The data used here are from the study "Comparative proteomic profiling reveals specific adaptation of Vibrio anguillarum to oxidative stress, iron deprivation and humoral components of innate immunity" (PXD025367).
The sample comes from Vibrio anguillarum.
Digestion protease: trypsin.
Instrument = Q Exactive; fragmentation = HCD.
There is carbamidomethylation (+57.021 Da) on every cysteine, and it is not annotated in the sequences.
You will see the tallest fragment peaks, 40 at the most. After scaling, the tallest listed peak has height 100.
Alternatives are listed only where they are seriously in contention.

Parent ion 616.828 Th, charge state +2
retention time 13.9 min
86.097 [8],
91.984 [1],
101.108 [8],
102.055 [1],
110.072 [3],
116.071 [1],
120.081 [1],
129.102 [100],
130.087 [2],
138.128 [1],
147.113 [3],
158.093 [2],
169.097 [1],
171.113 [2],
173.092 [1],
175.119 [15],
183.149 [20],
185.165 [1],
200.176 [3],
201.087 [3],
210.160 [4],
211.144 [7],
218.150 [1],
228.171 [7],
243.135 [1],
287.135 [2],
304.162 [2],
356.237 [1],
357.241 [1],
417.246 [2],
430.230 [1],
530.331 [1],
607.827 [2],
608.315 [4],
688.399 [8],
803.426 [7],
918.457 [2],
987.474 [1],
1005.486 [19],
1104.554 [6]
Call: KVSDDASLIER - 0.99
Elemental formula: C51H89N15O20 | Matched intensity: 44% | Protein match: Fe/S biogenesis protein NfuA (nfuA, A0A191W0U1) | Position in protein: 103-113 | Taxon: Vibrio anguillarum | Order not fixed by the main ion series: A6-S7
Assignments:
| m/z | ion |
|---|---|
| 175.119 | y1 |
| 304.162 | y2 |
| 417.246 | y3 |
| 530.331 | y4 |
| 688.399 | y6 |
| 803.426 | y7 |
| 918.457 | y8 |
| 1005.486 | y9 |
| 1104.554 | y10 |
| 228.171 | b2 |
| 430.230 | b4 |
| 158.093 | y1-NH3 |
| 287.135 | y2-NH3 |
| 987.474 | y9-H2O |
| 210.160 | b2-H2O |
| 211.144 | b2-NH3 |
| 101.108 | a1 |
| 200.176 | a2 |
| 607.827 | precursor-H2O^2 |
| 608.315 | precursor-NH3^2 |
| 243.135 | IE internal |
| 86.097 | immonium L/I |
| 102.055 | immonium E |